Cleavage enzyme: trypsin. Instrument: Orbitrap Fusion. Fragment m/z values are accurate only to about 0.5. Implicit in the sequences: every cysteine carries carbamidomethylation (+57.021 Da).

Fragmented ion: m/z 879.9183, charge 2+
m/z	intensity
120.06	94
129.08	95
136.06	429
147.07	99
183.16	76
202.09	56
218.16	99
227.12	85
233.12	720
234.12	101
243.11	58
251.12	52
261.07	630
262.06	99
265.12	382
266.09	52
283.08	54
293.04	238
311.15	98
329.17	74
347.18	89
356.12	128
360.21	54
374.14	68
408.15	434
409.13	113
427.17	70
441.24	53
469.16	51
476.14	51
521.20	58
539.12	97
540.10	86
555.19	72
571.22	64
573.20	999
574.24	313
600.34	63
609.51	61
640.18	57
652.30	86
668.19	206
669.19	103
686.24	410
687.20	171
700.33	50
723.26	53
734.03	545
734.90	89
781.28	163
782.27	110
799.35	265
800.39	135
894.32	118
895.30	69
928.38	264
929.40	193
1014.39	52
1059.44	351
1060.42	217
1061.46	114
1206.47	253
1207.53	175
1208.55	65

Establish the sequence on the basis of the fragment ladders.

With a charge of 2+, the precursor at m/z 879.9183 amounts to 1757.822 Da as a neutral molecule.

From a start of water plus a proton (19.018), the y ions read from the C-terminal end:
y1 147.07: +128.05 = K/Q
y2 218.16: +71.09 = A
y3 347.18: +129.02 = E
y4 476.14: +128.96 = E
y5 573.20: +97.06 = P
y6 686.24: +113.04 = L/I
y7 799.35: +113.11 = L/I
y8 928.38: +129.03 = E
y9 1059.44: +131.06 = M
y10 1206.47: +147.03 = F
From the last y ion up to MH+: 552.36 = residues not identified by this step

In the b series, reading runs from the N-terminus and begins at a proton (1.007):
b2 293.04: +292.03 = a gap that could be E + Y
b 700.33: +407.29 = residues not identified by this step

The complement of y 1206.47 lies 260.33 from b 293.04: a gap that could be E + M, or F + L/I, or L/I + M(+15.99), or P + Y

So far the sequence reads (292.03 Da)(260.33 Da)FMELLPEEA(K/Q), with masses in place of the unread parts. I and L are not distinguished.

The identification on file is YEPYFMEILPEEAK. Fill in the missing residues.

YE accounts for the 292.03 gap (calc. 292.106).
PY accounts for the 260.33 gap (calc. 260.116).
Whole peptide: calculated 1757.822 Da, measured 1757.822.

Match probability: 0.99
Assigned peaks:
- 120.06: F immonium
- 129.08: y1-H2O+
- 147.07: y1+
- 218.16: y2+
- 265.12: a2+
- 293.04: b2+
- 329.17: y3-H2O+
- 347.18: y3+
- 476.14: y4+
- 521.20: y9-H2O++
- 555.19: y5-H2O+
- 573.20: y5+
- 574.24: y5+ 13C
- 668.19: y6-H2O+
- 669.19: y6-H2O+ 13C
- 686.24: y6+
- 687.20: y6+ 13C
- 700.33: b5+
- 734.03: y12++
- 781.28: y7-H2O+
- 799.35: y7+
- 800.39: y7+ 13C
- 928.38: y8+
- 929.40: y8+ 13C
- 1059.44: y9+
- 1060.42: y9+ 13C
- 1206.47: y10+
- 1207.53: y10+ 13C